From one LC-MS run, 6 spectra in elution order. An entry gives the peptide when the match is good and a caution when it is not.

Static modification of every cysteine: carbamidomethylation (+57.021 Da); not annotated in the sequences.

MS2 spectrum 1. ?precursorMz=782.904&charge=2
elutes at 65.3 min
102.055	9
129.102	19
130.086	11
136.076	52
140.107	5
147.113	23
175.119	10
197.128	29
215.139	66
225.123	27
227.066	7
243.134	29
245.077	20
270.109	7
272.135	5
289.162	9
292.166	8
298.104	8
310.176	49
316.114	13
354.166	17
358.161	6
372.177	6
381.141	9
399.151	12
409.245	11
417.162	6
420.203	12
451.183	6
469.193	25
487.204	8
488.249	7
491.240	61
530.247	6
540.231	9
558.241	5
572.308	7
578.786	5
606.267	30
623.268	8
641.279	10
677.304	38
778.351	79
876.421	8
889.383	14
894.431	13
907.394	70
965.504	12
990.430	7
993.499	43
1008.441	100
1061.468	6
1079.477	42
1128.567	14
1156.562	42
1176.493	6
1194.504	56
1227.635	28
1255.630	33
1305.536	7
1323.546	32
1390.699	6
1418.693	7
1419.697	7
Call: SRK(prop)ESYSVYVYK
Confidence in the match: toss-up
Neutral mass: 1563.793 Da
Identified fragments:
102.055	9 [imm(E)]
129.102	19 [y(1)-H2O]
130.086	11 [y(1)-NH3]
136.076	52 [imm(Y)]
140.107	5 [?]
147.113	23 [y(1)]
175.119	10 [?]
197.128	29 [?]
215.139	66 [?]
225.123	27 [?]
227.066	7 [?]
243.134	29 [?]
245.077	20 [?]
270.109	7 [?]
272.135	5 [?]
289.162	9 [?]
292.166	8 [y(2)-H2O]
298.104	8 [?]
310.176	49 [y(2)]
316.114	13 [?]
354.166	17 [?]
358.161	6 [?]
372.177	6 [?]
381.141	9 [?]
399.151	12 [?]
409.245	11 [y(3)]
417.162	6 [?]
420.203	12 [?]
451.183	6 [?]
469.193	25 [?]
487.204	8 [?]
488.249	7 [b(8)-H2O++]
491.240	61 [?]
530.247	6 [?]
540.231	9 [?]
558.241	5 [?]
572.308	7 [y(4)]
578.786	5 [b(9)++]
606.267	30 [?]
623.268	8 [?]
641.279	10 [?]
677.304	38 [?]
778.351	79 [?]
876.421	8 [b(7)-H2O]
889.383	14 [?]
894.431	13 [b(7)]
907.394	70 [?]
965.504	12 [a(8)]
990.430	7 [?]
993.499	43 [b(8)]
1008.441	100 [?]
1061.468	6 [?]
1079.477	42 [?]
1128.567	14 [a(9)]
1156.562	42 [b(9)]
1176.493	6 [?]
1194.504	56 [?]
1227.635	28 [a(10)]
1255.630	33 [b(10)]
1305.536	7 [?]
1323.546	32 [?]
1390.699	6 [a(11)]
1418.693	7 [b(11)]
1419.697	7 [b(11) isotope]

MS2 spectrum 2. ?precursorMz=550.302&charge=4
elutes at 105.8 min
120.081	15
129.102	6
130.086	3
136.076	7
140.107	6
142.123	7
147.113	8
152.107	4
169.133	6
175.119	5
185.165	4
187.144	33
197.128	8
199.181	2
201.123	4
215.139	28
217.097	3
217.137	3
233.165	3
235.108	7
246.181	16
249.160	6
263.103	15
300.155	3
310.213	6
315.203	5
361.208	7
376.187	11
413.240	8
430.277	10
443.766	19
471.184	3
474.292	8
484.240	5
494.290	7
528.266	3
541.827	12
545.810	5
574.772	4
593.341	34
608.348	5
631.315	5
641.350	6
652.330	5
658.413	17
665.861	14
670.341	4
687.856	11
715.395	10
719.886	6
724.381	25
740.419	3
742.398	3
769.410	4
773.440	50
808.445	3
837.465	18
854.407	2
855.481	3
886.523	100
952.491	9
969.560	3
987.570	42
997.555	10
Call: VPTAN(deam)VSVVDLTCRLEKPAK
Confidence in the match: very likely
PTMs: deamidation on N5
Neutral mass: 2197.179 Da
Identified fragments:
120.081	15 [?]
129.102	6 [y(1)-H2O]
130.086	3 [y(1)-NH3]
136.076	7 [?]
140.107	6 [?]
142.123	7 [?]
147.113	8 [y(1)]
152.107	4 [?]
169.133	6 [a(2)]
175.119	5 [?]
185.165	4 [?]
187.144	33 [?]
197.128	8 [b(2)]
199.181	2 [?]
201.123	4 [y(2)-NH3]
215.139	28 [?]
217.097	3 [?]
217.137	3 [?]
233.165	3 [?]
235.108	7 [?]
246.181	16 [?]
249.160	6 [?]
263.103	15 [?]
300.155	3 [?]
310.213	6 [?]
315.203	5 [y(3)]
361.208	7 [?]
376.187	11 [?]
413.240	8 [?]
430.277	10 [?]
443.766	19 [?]
471.184	3 [?]
474.292	8 [?]
484.240	5 [b(5)]
494.290	7 [?]
528.266	3 [?]
541.827	12 [?]
545.810	5 [?]
574.772	4 [?]
593.341	34 [?]
608.348	5 [y(10)++]
631.315	5 [?]
641.350	6 [?]
652.330	5 [b(7)-H2O]
658.413	17 [?]
665.861	14 [y(11)++]
670.341	4 [b(7)]
687.856	11 [?]
715.395	10 [y(12)++]
719.886	6 [?]
724.381	25 [?]
740.419	3 [?]
742.398	3 [?]
769.410	4 [b(8)]
773.440	50 [?]
808.445	3 [y(14)++]
837.465	18 [?]
854.407	2 [?]
855.481	3 [?]
886.523	100 [?]
952.491	9 [?]
969.560	3 [?]
987.570	42 [?]
997.555	10 [?]

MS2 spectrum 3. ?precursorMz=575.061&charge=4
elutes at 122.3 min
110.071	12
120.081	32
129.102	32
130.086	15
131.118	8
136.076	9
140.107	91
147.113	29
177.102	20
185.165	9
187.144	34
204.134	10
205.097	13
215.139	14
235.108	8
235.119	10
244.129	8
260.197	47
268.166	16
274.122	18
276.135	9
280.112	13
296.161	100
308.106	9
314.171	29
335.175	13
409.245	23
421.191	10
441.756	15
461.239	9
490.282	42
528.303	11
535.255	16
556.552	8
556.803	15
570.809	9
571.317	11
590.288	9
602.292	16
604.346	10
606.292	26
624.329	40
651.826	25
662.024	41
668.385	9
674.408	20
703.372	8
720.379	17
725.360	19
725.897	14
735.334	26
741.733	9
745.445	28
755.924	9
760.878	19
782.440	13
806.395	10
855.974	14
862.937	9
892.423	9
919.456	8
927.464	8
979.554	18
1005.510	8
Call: EK(prop)LCFLDKVEPHATIAEIK
Confidence in the match: very likely
PTMs: propionylation on K2
Neutral mass: 2296.215 Da
Identified fragments:
110.071	12 [imm(H)]
120.081	32 [imm(F)]
129.102	32 [y(1)-H2O]
130.086	15 [y(1)-NH3]
131.118	8 [?]
136.076	9 [?]
140.107	91 [?]
147.113	29 [y(1)]
177.102	20 [?]
185.165	9 [?]
187.144	34 [int(TI-CO)]
204.134	10 [?]
205.097	13 [?]
215.139	14 [int(TI)]
235.108	8 [?]
235.119	10 [int(PH)]
244.129	8 [int(DK)]
260.197	47 [y(2)]
268.166	16 [?]
274.122	18 [int(LC)]
276.135	9 [?]
280.112	13 [int(CF-CO)]
296.161	100 [b(2)-H2O]
308.106	9 [int(CF)]
314.171	29 [b(2)]
335.175	13 [?]
409.245	23 [b(3)-H2O]
421.191	10 [int(LCF)]
441.756	15 [y(8)++]
461.239	9 [?]
490.282	42 [y(9)++]
528.303	11 [?]
535.255	16 [?]
556.552	8 [?]
556.803	15 [?]
570.809	9 [precursor-NH3++++]
571.317	11 [?]
590.288	9 [?]
602.292	16 [?]
604.346	10 [?]
606.292	26 [?]
624.329	40 [y(16)+++]
651.826	25 [?]
662.024	41 [y(17)+++]
668.385	9 [y(12)++]
674.408	20 [y(6)]
703.372	8 [?]
720.379	17 [?]
725.360	19 [?]
725.897	14 [y(13)++]
735.334	26 [?]
741.733	9 [?]
745.445	28 [y(7)]
755.924	9 [?]
760.878	19 [?]
782.440	13 [y(14)++]
806.395	10 [?]
855.974	14 [y(15)++]
862.937	9 [b(14)++]
892.423	9 [?]
919.456	8 [?]
927.464	8 [?]
979.554	18 [y(9)]
1005.510	8 [?]

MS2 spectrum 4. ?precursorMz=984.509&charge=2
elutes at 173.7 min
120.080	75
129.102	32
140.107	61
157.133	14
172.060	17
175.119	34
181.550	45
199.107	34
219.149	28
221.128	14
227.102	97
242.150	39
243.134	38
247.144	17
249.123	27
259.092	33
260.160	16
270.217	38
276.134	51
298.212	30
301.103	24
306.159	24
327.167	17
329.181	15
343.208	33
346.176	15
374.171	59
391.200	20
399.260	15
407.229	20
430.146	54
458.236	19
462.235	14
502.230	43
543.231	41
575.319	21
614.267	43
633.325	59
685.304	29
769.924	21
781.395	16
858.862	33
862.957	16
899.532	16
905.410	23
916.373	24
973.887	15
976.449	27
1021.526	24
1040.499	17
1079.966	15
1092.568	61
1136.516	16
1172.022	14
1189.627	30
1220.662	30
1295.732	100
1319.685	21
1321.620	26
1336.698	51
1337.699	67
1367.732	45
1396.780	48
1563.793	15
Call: K(prop)LTGKDVNFEFPEFQL
Confidence in the match: toss-up
Neutral mass: 1967.003 Da
Identified fragments:
120.080	75 [imm(F)]
129.102	32 [?]
140.107	61 [?]
157.133	14 [a(1)]
172.060	17 [?]
175.119	34 [?]
181.550	45 [?]
199.107	34 [?]
219.149	28 [?]
221.128	14 [?]
227.102	97 [?]
242.150	39 [y(2)-H2O]
243.134	38 [y(2)-NH3]
247.144	17 [?]
249.123	27 [?]
259.092	33 [?]
260.160	16 [y(2)]
270.217	38 [a(2)]
276.134	51 [?]
298.212	30 [b(2)]
301.103	24 [?]
306.159	24 [?]
327.167	17 [?]
329.181	15 [?]
343.208	33 [?]
346.176	15 [?]
374.171	59 [?]
391.200	20 [?]
399.260	15 [b(3)]
407.229	20 [y(3)]
430.146	54 [?]
458.236	19 [?]
462.235	14 [?]
502.230	43 [?]
543.231	41 [?]
575.319	21 [?]
614.267	43 [?]
633.325	59 [y(5)]
685.304	29 [?]
769.924	21 [?]
781.395	16 [b(13)++]
858.862	33 [?]
862.957	16 [?]
899.532	16 [?]
905.410	23 [?]
916.373	24 [?]
973.887	15 [?]
976.449	27 [?]
1021.526	24 [?]
1040.499	17 [?]
1079.966	15 [?]
1092.568	61 [?]
1136.516	16 [?]
1172.022	14 [?]
1189.627	30 [?]
1220.662	30 [?]
1295.732	100 [?]
1319.685	21 [?]
1321.620	26 [?]
1336.698	51 [?]
1337.699	67 [?]
1367.732	45 [?]
1396.780	48 [?]
1563.793	15 [?]

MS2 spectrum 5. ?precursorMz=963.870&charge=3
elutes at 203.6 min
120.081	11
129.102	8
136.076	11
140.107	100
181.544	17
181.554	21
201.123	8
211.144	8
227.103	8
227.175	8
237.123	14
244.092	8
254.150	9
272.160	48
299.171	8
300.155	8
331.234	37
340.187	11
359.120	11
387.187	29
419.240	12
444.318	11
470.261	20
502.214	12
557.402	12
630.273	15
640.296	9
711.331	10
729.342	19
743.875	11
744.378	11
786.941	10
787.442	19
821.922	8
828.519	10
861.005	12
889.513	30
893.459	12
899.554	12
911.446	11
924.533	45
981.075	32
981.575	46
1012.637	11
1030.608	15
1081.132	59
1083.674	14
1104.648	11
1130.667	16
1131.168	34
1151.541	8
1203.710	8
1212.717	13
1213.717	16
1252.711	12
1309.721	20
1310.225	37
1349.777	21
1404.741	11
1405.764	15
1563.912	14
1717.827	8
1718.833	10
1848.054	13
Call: SK(prop)DDQVTVIGAGVTLHEALAAAELLK(prop)K
Confidence in the match: very likely
PTMs: propionylation on K2 and propionylation on K26
Neutral mass: 2888.588 Da
Identified fragments:
120.081	11 [?]
129.102	8 [y(1)-H2O]
136.076	11 [?]
140.107	100 [?]
181.544	17 [?]
181.554	21 [?]
201.123	8 [int(VT)]
211.144	8 [?]
227.103	8 [?]
227.175	8 [int(LL)]
237.123	14 [?]
244.092	8 [int(DQ)]
254.150	9 [b(2)-H2O]
272.160	48 [b(2)]
299.171	8 [int(IGAG)]
300.155	8 [int(K(prop)D)]
331.234	37 [y(2)]
340.187	11 [?]
359.120	11 [int(DDQ)]
387.187	29 [b(3)]
419.240	12 [?]
444.318	11 [y(3)]
470.261	20 [?]
502.214	12 [b(4)]
557.402	12 [y(4)]
630.273	15 [b(5)]
640.296	9 [?]
711.331	10 [b(6)-H2O]
729.342	19 [b(6)]
743.875	11 [?]
744.378	11 [?]
786.941	10 [?]
787.442	19 [?]
821.922	8 [?]
828.519	10 [y(7)]
861.005	12 [?]
889.513	30 [?]
893.459	12 [?]
899.554	12 [y(8)]
911.446	11 [b(8)-H2O]
924.533	45 [y(18)++]
981.075	32 [y(19)++]
981.575	46 [y(19)++ isotope]
1012.637	11 [y(9)]
1030.608	15 [y(20)++]
1081.132	59 [y(21)++]
1083.674	14 [y(10)]
1104.648	11 [?]
1130.667	16 [y(22)++]
1131.168	34 [y(22)++ isotope]
1151.541	8 [?]
1203.710	8 [?]
1212.717	13 [y(11)]
1213.717	16 [y(11) isotope]
1252.711	12 [?]
1309.721	20 [y(25)++]
1310.225	37 [y(25)++ isotope]
1349.777	21 [y(12)]
1404.741	11 [?]
1405.764	15 [?]
1563.912	14 [y(14)]
1717.827	8 [?]
1718.833	10 [?]
1848.054	13 [y(18)]

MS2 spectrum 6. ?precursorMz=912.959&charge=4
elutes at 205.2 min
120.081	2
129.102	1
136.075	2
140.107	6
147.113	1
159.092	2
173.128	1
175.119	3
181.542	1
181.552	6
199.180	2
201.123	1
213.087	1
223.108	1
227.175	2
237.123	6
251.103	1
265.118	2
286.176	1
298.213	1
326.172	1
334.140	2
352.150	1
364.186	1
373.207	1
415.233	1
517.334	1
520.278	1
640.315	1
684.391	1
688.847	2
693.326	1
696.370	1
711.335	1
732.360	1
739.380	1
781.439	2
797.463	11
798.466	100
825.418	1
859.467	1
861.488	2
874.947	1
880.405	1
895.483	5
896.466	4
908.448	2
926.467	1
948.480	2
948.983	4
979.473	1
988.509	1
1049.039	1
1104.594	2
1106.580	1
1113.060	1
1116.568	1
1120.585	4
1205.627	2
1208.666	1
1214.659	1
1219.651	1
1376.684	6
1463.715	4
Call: TYSYLTPDLWK(prop)ETVFTK(prop)SPYQEFTDHLVK
Confidence in the match: long shot
Neutral mass: 3647.807 Da
Identified fragments:
120.081	2 [imm(F)]
129.102	1 [y(1)-H2O]
136.075	2 [imm(Y)]
140.107	6 [?]
147.113	1 [y(1)]
159.092	2 [imm(W)]
173.128	1 [?]
175.119	3 [?]
181.542	1 [?]
181.552	6 [?]
199.180	2 [?]
201.123	1 [?]
213.087	1 [?]
223.108	1 [?]
227.175	2 [?]
237.123	6 [a(2)]
251.103	1 [?]
265.118	2 [b(2)]
286.176	1 [?]
298.213	1 [?]
326.172	1 [?]
334.140	2 [b(3)-H2O]
352.150	1 [b(3)]
364.186	1 [?]
373.207	1 [?]
415.233	1 [?]
517.334	1 [?]
520.278	1 [?]
640.315	1 [y(10)++]
684.391	1 [?]
688.847	2 [y(11)++]
693.326	1 [?]
696.370	1 [?]
711.335	1 [b(6)-H2O]
732.360	1 [y(12)++]
739.380	1 [?]
781.439	2 [?]
797.463	11 [?]
798.466	100 [?]
825.418	1 [?]
859.467	1 [y(7)]
861.488	2 [?]
874.947	1 [y(14)++]
880.405	1 [?]
895.483	5 [?]
896.466	4 [?]
908.448	2 [precursor-H2O++++]
926.467	1 [?]
948.480	2 [y(15)++]
948.983	4 [y(15)++ isotope]
979.473	1 [?]
988.509	1 [y(8)]
1049.039	1 [?]
1104.594	2 [?]
1106.580	1 [?]
1113.060	1 [y(18)++]
1116.568	1 [y(9)]
1120.585	4 [?]
1205.627	2 [?]
1208.666	1 [?]
1214.659	1 [?]
1219.651	1 [?]
1376.684	6 [y(11)]
1463.715	4 [y(12)]

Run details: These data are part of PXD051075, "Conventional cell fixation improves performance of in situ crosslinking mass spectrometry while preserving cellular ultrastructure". The study's record names Escherichia coli and Homo sapiens. Sample details: strain: A549; material: cells; treatment: no fixation; dose: 1 mM labeling reagent; time: 30 min labeling; medium: Ham's F-12K with 10% FBS. Proteins were digested with trypsin. Tandem mass spectra were obtained on Orbitrap Eclipse by means of HCD fragmentation.